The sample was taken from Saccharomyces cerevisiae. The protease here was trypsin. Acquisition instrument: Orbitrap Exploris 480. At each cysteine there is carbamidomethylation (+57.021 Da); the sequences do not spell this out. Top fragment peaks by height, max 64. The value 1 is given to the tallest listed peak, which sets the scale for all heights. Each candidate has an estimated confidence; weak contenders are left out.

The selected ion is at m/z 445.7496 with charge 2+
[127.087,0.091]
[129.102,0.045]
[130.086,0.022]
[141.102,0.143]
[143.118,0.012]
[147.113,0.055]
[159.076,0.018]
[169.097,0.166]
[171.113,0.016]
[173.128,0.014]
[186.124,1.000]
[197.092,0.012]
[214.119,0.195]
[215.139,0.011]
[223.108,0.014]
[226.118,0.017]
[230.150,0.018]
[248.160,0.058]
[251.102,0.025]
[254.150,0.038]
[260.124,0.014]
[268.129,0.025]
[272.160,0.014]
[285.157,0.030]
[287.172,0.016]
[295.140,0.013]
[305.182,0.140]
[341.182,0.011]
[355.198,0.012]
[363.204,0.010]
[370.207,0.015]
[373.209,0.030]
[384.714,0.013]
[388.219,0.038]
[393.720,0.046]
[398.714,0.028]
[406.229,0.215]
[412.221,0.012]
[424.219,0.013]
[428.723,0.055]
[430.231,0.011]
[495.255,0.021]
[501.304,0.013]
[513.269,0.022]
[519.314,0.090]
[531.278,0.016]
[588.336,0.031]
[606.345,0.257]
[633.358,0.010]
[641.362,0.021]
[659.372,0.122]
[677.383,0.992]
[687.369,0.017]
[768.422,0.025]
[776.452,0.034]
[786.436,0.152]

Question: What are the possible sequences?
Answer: NVASLTGTK [high, 99%]

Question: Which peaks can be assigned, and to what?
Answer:
147.11  y1
248.16  y2
305.18  y3
406.23  y4
519.31  y5
606.35  y6
677.38  y7
776.45  y8
214.12  b2
285.16  b3
129.10  y1-H2O
130.09  y1-NH3
230.15  y2-H2O
287.17  y3-H2O
388.22  y4-H2O
501.30  y5-H2O
588.34  y6-H2O
659.37  y7-H2O
197.09  b2-NH3
268.13  b3-NH3
186.12  a2
143.12  VA-CO internal
159.08  AS internal
171.11  VA internal
215.14  LT internal
254.15  ASL-H2O internal
260.12  TGT internal
272.16  ASL internal
373.21  ASLT internal

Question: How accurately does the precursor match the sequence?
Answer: The calculated value is m/z 445.7507, and the resulting error is -2.5 ppm.

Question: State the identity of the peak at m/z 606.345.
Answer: m/z 606.345 is y6: the last 6 residues (SLTGTK), charge 1+.

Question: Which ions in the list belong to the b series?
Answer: b2 and b3.